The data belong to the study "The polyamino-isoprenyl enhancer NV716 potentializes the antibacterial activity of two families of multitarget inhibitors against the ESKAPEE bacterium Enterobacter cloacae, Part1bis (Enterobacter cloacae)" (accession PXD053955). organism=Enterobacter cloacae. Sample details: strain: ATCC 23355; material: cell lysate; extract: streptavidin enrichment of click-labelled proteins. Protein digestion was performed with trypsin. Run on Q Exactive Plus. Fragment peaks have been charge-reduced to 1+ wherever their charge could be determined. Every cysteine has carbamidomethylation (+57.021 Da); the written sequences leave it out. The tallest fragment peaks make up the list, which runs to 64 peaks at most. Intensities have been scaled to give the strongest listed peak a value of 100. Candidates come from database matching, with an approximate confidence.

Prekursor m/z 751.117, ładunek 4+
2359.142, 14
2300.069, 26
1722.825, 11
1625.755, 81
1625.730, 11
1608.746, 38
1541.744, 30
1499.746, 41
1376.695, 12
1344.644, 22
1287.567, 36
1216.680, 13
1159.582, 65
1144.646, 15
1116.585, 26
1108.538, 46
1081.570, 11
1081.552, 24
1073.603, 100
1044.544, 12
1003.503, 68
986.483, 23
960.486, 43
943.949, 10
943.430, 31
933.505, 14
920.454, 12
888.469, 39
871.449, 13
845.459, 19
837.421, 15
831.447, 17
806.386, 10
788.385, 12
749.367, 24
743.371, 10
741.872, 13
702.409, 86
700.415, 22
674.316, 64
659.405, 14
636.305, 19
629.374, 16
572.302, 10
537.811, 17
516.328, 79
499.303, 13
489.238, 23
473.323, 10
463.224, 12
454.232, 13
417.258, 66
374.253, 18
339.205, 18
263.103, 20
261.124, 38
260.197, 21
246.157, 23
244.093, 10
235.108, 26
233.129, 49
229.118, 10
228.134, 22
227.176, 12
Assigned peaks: {"246.157": "y2", "417.258": "y3", "516.328": "y4", "702.409": "y5", "831.447": "y6", "888.469": "y7", "1003.503": "y8", "1116.585": "y9", "1376.695": "y11", "572.302": "y14+++", "1287.567": "b11", "749.367": "b13++", "1625.755": "b14", "1722.825": "b15", "943.430": "b16++", "2300.069": "b20", "499.303": "y4-NH3", "871.449": "y7-NH3", "986.483": "y8-NH3", "1608.746": "b14-NH3", "229.118": "int. ID", "233.129": "int. PY-CO", "235.108": "int. DF-CO", "261.124": "int. PY", "263.103": "int. DF", "339.205": "int. PIQ", "454.232": "int. DPIQ", "489.238": "int. PYID"}
Match: NNDTVHDFTKDPIQPYIDGEWVK[Carbamyl]AR
P(correct): 0.90
Chemical formula: C133H197N37O43 | Calculated monoisotopic mass: 3000.4366 Da | Matched intensity: 53% | Bonds covered: 12 of 24 | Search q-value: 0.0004 | Precursor neutral mass: 3000.439 Da | Residues the ladder does not order: N1-D11, P12-I13, A24-R25